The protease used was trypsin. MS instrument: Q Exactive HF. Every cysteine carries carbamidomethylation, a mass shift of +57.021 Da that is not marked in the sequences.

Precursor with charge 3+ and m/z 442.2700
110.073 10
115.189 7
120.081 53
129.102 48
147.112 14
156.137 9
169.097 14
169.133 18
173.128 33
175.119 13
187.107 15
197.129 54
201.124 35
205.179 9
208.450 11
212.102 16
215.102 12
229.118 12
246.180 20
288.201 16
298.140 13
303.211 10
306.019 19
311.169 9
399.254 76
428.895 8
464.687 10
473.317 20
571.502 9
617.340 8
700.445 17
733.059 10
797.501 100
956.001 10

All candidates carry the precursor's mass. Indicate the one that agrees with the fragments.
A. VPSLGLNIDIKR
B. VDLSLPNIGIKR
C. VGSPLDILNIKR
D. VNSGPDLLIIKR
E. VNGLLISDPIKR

VDLSLPNIGIKR, option B.

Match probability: 0.99
Ions assigned:
175.119	y1
303.211	y2
473.317	y4
700.445	y6
797.501	y7
399.254	y7^2+
215.102	b2
187.107	a2